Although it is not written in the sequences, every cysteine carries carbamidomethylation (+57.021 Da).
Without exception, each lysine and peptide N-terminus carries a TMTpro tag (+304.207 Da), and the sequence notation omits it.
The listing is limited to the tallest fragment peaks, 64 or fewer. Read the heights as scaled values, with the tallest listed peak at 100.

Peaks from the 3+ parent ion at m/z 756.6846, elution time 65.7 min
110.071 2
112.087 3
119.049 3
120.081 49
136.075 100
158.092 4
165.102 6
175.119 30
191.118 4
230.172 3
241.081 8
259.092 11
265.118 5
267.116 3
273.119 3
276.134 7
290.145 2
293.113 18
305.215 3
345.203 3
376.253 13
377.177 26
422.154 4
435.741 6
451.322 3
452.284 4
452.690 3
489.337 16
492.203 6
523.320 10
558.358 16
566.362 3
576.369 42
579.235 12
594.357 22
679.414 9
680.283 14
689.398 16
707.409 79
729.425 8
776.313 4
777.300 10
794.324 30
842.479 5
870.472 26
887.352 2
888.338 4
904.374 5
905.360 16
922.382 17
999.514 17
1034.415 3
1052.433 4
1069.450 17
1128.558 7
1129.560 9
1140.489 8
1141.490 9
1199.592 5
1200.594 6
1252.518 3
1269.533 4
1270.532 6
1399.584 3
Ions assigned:
112.09 → R-NH3 immonium
120.08 → F immonium
136.08 → Y immonium
158.09 → y1-NH3
175.12 → y1
241.08 → int(EE-H2O)
259.09 → int(EE)
265.12 → int(YE-CO)
273.12 → y2-NH3
276.13 → int(FQ)
290.15 → y2
293.11 → int(YE)
305.22 → tag ion
376.25 → b1
377.18 → y3
422.15 → int(YEE)
452.69 → y8-H2O++
489.34 → b2
492.20 → y4
558.36 → b3-H2O
576.37 → b3
579.24 → y5
679.41 → a4
680.28 → y6
689.40 → b4-H2O
707.41 → b4
776.31 → y7-H2O
777.30 → y7-NH3
794.32 → y7
842.48 → a5
870.47 → b5
904.37 → y8-H2O
905.36 → y8-NH3
922.38 → y8
999.51 → b6
1052.43 → y9-NH3
1069.45 → y9
1128.56 → b7
1129.56 → b7 M+1
1140.49 → y10
1141.49 → y10 M+1
1199.59 → b8
1200.59 → b8 M+1
1252.52 → y11-NH3
1269.53 → y11
1270.53 → y11 M+1
ID: ALSMYEEAFQNTSDSDR
Estimated confidence: 99%
Modified residues: only the fixed ones
Molecular formula: C89[13C]7H147N23[15N]2O36S
Monoisotopic mass: 2267.0337 Da
Mass error: -0.8 ppm
Explained intensity: 89%
Bonds covered: 16 of 16
Protein's organism: Homo sapiens
Measured neutral mass: 2267.032 Da

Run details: Sample: Homo sapiens. Sample details: material: cells. Proteins were cut into peptides with trypsin. Dissociation method: HCD.